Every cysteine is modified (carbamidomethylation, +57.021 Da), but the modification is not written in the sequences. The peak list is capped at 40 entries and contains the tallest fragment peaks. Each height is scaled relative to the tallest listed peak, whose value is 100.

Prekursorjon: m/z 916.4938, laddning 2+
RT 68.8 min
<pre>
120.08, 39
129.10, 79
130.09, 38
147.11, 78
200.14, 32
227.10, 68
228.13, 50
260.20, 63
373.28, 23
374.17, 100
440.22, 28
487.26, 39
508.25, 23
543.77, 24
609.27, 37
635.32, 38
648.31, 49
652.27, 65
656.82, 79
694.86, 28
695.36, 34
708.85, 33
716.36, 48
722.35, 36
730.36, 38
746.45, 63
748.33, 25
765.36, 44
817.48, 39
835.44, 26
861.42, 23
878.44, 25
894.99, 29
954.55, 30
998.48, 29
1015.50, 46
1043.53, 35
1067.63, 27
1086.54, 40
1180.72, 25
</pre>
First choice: [+43.0058]-LNEDHLLHAPEFIIK
Probability correct: 99%
Competing matches: -
PTMs: carbamylation on the N-terminus; Chemical formula: C84H130N22O24; Precursor error: +5.6 ppm; Backbone bonds with an ion: 9 of 14; Protein's organism: Homo sapiens; Order taken from the database: L1-H5, P10-E11
Explained peaks: Imm-F = 120.08 | a1 = 129.10 | y1-NH3 = 130.09 | y1 = 147.11 | int(PE) = 227.10 | y2 = 260.20 | y3 = 373.28 | int(PEF) = 374.17 | int(PEFI) = 487.26 | b8²⁺ = 508.25 | b9²⁺ = 543.77 | b11-NH3²⁺ = 648.31 | b5 = 652.27 | b11²⁺ = 656.82 | b12²⁺ = 730.36 | y6 = 746.45 | b6-NH3 = 748.33 | b6 = 765.36 | y7 = 817.48 | b7-NH3 = 861.42 | b7 = 878.44 | y8 = 954.55 | b8-NH3 = 998.48 | b8 = 1015.50 | y9 = 1067.63 | b9 = 1086.54 | y10 = 1180.72

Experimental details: The biological source of the sample is Homo sapiens. Sample details: clinical group: histologically normal; time: adult; material: heart; extract: basic reversed-phase peptide fractionation; method: basic reversed-phase fractionation, LTQ Orbitrap Elite; fraction: 21. The protein sample was treated with trypsin for digestion. These are HCD spectra.